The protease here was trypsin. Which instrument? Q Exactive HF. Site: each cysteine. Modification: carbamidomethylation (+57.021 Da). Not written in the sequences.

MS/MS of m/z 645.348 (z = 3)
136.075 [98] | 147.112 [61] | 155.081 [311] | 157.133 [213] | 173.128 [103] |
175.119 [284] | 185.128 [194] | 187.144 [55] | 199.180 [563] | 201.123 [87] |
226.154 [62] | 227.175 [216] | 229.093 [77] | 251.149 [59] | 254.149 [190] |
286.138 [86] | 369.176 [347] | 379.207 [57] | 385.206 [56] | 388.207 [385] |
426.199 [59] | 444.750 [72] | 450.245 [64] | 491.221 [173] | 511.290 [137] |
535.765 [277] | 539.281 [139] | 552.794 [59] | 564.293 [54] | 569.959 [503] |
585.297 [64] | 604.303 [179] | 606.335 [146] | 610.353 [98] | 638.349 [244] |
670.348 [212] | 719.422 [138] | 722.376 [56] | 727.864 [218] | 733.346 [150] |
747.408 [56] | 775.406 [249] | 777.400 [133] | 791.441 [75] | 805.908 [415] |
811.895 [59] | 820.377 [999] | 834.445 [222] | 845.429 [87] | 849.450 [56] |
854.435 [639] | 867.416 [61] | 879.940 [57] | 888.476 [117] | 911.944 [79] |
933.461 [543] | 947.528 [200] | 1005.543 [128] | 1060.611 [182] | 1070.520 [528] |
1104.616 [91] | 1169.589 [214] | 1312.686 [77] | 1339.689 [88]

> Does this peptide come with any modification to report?
No, none to report.

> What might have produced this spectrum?
1. ILPGVDGLVHISEISNDR (99%)

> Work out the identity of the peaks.
175.119 = y1 | 491.221 = y4 | 604.303 = y5 | 733.346 = y6 | 820.377 = y7 | 933.461 = y8 | 1070.520 = y9 | 535.765 = y9++ | 1169.589 = y10 | 585.297 = y10++ | 1339.689 = y12 | 670.348 = y12++ | 727.864 = y13++ | 777.400 = y14++ | 805.908 = y15++ | 854.435 = y16++ | 569.959 = y16+++ | 227.175 = b2 | 845.429 = y16-H2O++ | 199.180 = a2 | 155.081 = internal-PG | 173.128 = internal-IS-CO | 201.123 = internal-IS | 251.149 = internal-HI | 254.149 = internal-PGV | 286.138 = internal-DGL | 369.176 = internal-PGVD | 385.206 = internal-VDGL | 426.199 = internal-PGVDG | 539.281 = internal-PGVDGL